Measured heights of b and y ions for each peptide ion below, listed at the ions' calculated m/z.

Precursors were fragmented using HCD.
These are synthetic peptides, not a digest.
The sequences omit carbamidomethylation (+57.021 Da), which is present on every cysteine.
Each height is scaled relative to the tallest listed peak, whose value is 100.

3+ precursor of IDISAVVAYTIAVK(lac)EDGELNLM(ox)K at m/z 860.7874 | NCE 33
147.113	69	y(1)+
229.118	100	b(2)+
294.148	68	y(2)+
342.202	27	b(3)+
382.205	17	y(6)++
407.232	24	y(3)+
429.234	22	b(4)+
500.271	31	b(5)+
521.275	48	y(4)+
599.340	34	b(6)+
632.808	19	y(10)++
634.359	34	y(5)+
698.408	14	b(7)+
763.402	24	y(6)+
769.445	33	b(8)+
820.423	47	y(7)+
906.458	25	y(15)++
932.509	19	b(9)+
935.450	60	y(8)+
1033.556	14	b(10)+
1064.493	56	y(9)+
1087.565	16	b(20)++
1176.622	12	y(21)++
1217.678	29	b(12)+
1264.609	74	y(10)+
1363.677	29	y(11)+
1434.714	31	y(12)+

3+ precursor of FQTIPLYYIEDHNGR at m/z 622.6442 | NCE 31
175.119	100	y(1)+
232.140	6	y(2)+
242.125	5	y(4)++
276.134	43	b(2)+
346.183	9	y(3)+
377.182	22	b(3)+
483.242	21	y(4)+
490.266	5	b(4)+
502.233	14	y(8)++
583.765	30	y(9)++
640.307	6	y(10)++
688.833	73	y(11)++
727.312	68	y(6)+
745.375	4	y(12)++
760.875	10	b(12)++
840.396	39	y(7)+
1003.459	8	y(8)+
1166.522	11	y(9)+
1279.607	13	y(10)+
1376.659	8	y(11)+

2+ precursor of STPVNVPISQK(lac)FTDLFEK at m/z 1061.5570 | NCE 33
147.113	5	y(1)+
189.087	3	b(2)+
276.155	4	y(2)+
286.140	4	b(3)+
385.208	4	b(4)+
423.224	8	y(3)+
499.251	5	b(5)+
536.308	9	y(4)+
598.320	11	b(6)+
651.335	6	y(5)+
752.383	13	y(6)+
762.901	8	y(12)++
808.456	1	b(8)+
812.435	1	y(13)++
899.451	18	y(7)+
967.517	2	y(16)++
1099.567	10	y(8)+
1227.626	5	y(9)+
1314.658	21	y(10)+
1427.742	5	y(11)+
1524.794	100	y(12)+
1623.863	6	y(13)+
1737.906	4	y(14)+
1836.974	1	y(15)+

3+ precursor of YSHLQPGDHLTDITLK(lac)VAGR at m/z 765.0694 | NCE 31
175.119	18	y(1)+
232.140	16	y(2)+
251.103	7	b(2)+
301.685	1	y(5)++
303.178	27	y(3)+
358.227	3	y(6)++
363.682	1	b(6)++
388.162	75	b(3)+
392.193	1	b(7)++
402.246	26	y(4)+
501.246	35	b(4)+
518.236	79	b(9)++
573.330	1	y(10)++
574.778	9	b(10)++
602.362	45	y(5)+
625.302	15	b(11)++
629.304	73	b(5)+
682.815	34	b(12)++
698.401	14	y(12)++
715.446	47	y(6)+
726.357	2	b(6)+
739.357	11	b(13)++
755.915	1	y(13)++
789.881	5	b(14)++
816.494	95	y(7)+
832.952	80	y(15)++
898.405	25	b(8)+
929.578	49	y(8)+
946.481	1	b(16)++
953.523	15	y(17)++
1022.053	9	y(18)++
1035.464	7	b(9)+
1044.605	43	y(9)+
1065.569	7	y(19)++
1145.652	100	y(10)+
1148.548	2	b(10)+
1258.737	24	y(11)+
1364.623	2	b(12)+
1477.707	2	b(13)+
1664.897	3	y(15)+

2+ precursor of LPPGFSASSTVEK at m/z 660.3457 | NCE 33
147.113	10	y(1)+
211.144	16	b(2)+
276.155	5	y(2)+
365.218	1	b(4)+
375.224	2	y(3)+
476.271	2	y(4)+
512.287	1	b(5)+
555.277	22	y(11)++
563.304	4	y(5)+
603.804	100	y(12)++
650.336	5	y(6)+
721.373	4	y(7)+
808.405	11	y(8)+
955.473	6	y(9)+
1012.495	11	y(10)+
1044.536	1	b(11)+
1109.547	85	y(11)+
1206.600	3	y(12)+

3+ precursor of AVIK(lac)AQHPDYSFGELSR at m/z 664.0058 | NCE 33
171.113	23	b(2)+
175.119	8	y(1)+
262.151	3	y(2)+
284.197	3	b(3)+
354.687	1	y(6)++
375.235	6	y(3)+
484.313	1	b(4)+
504.278	2	y(4)+
555.350	1	b(5)+
561.299	14	y(5)+
585.775	6	y(10)++
654.304	18	y(11)++
708.367	9	y(6)+
718.334	2	y(12)++
753.852	17	y(13)++
795.400	11	y(7)+
820.468	1	b(7)+
853.910	45	y(14)++
910.452	25	y(15)++
958.463	22	y(8)+
1073.490	10	y(9)+
1170.543	100	y(10)+
1307.601	15	y(11)+
1435.660	3	y(12)+
1506.697	4	y(13)+

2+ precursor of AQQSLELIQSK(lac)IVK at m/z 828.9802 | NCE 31
147.113	42	y(1)+
200.103	100	b(2)+
246.181	20	y(2)+
328.162	30	b(3)+
359.265	21	y(3)+
415.194	36	b(4)+
444.282	1	y(7)++
528.278	10	b(5)+
559.381	22	y(4)+
646.413	41	y(5)+
657.320	9	b(6)+
729.432	4	y(12)++
770.404	8	b(7)+
774.472	54	y(6)+
793.462	1	y(13)++
883.488	10	b(8)+
887.556	42	y(7)+
1000.640	60	y(8)+
1129.683	74	y(9)+
1242.767	28	y(10)+
1298.695	2	b(11)+
1329.799	37	y(11)+
1457.857	9	y(12)+

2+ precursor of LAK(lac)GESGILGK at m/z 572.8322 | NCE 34
147.113	12	y(1)+
185.128	16	b(2)+
204.134	32	y(2)+
244.166	3	y(5)++
317.218	36	y(3)+
358.185	1	b(7)++
385.245	23	b(3)+
430.302	3	y(4)+
442.266	3	b(4)+
480.772	29	y(9)++
487.324	8	y(5)+
516.290	6	y(10)++
571.309	1	b(5)+
574.356	19	y(6)+
658.341	2	b(6)+
703.398	13	y(7)+
715.362	5	b(7)+
760.420	100	y(8)+
828.446	3	b(8)+
960.536	40	y(9)+
1031.573	19	y(10)+

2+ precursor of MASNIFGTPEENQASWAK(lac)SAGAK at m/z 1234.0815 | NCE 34
147.113	24	y(1)+
203.085	38	b(2)+
218.150	13	y(2)+
275.171	36	y(3)+
290.117	13	b(3)+
346.208	30	y(4)+
404.160	51	b(4)+
433.241	85	y(5)+
517.244	53	b(5)+
633.357	73	y(6)+
704.394	76	y(7)+
823.394	8	y(15)++
890.473	44	y(8)+
977.505	71	y(9)+
1048.542	37	y(10)+
1176.601	19	y(11)+
1290.644	34	y(12)+
1419.686	22	y(13)+
1645.782	100	y(15)+
1803.851	29	y(17)+
1950.919	12	y(18)+

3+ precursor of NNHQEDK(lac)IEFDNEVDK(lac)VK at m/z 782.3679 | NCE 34
147.113	23	y(1)+
246.181	17	y(2)+
366.152	8	b(3)+
446.297	34	y(3)+
469.702	39	b(7)++
494.211	12	b(4)+
526.244	7	b(8)++
561.324	43	y(4)+
623.253	17	b(5)+
660.393	39	y(5)+
738.280	46	b(6)+
789.435	13	y(6)+
903.478	35	y(7)+
938.396	100	b(7)+
1018.505	43	y(8)+
1050.461	8	b(16)++
1051.480	33	b(8)+
1165.573	50	y(9)+
1180.523	24	b(9)+
1294.616	34	y(10)+